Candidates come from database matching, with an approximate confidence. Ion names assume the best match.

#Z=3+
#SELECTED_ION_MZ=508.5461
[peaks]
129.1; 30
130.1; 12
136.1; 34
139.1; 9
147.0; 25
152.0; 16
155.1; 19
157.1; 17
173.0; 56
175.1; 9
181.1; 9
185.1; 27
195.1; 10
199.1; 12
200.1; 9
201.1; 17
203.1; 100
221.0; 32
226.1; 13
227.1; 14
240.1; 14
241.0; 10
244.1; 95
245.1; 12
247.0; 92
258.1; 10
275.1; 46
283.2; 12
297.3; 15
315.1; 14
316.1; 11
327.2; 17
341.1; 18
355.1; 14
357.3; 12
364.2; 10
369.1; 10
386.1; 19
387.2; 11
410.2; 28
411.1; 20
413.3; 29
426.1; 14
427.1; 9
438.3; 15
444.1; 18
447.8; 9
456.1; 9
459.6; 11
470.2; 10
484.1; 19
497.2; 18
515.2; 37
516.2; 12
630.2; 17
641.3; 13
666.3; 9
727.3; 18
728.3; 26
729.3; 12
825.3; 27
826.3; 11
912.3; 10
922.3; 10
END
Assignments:
m/z 129.1: y1-H2O
m/z 147.0: y1
m/z 173.0: a2
m/z 201.1: b2
m/z 226.1: y2-H2O
m/z 227.1: y2-NH3
m/z 244.1: y2
m/z 327.2: y3-H3PO4
m/z 413.3: y7 2+
m/z 444.1: b5
m/z 456.1: y4-H3PO4 or y9-H3PO4 2+
m/z 497.2: b6-H2O
m/z 515.2: b6
m/z 516.2: b6 13C
m/z 630.2: y6-H3PO4
m/z 641.3: y5
m/z 727.3: y7-H3PO4 or y14 2+
m/z 728.3: y6
m/z 729.3: y6 13C
m/z 825.3: y7
m/z 826.3: y7 13C
m/z 912.3: y8
Shortlist:
1. AEDGAAPSPSSET(+79.97)PK 0.75
2. AEDGAAPSPSS(+79.97)ETPK 0.20
3. AEDGAAPSPS(+79.97)SETPK 0.05
Localization is not certain.
From protein: Myristoylated alanine-rich C-kinase substrate (Marcks, P26645)
Residues: 131-145
Measured neutral mass: 1522.616 Da

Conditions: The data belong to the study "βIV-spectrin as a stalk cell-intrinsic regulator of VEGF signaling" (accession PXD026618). Species: Mus musculus. Recorded for this sample: material: endothelial cells; extract: phosphopeptide enrichment, TiO2. Mass spectrometer used: Orbitrap Fusion Lumos. Fragment m/z values are accurate only to about 0.5.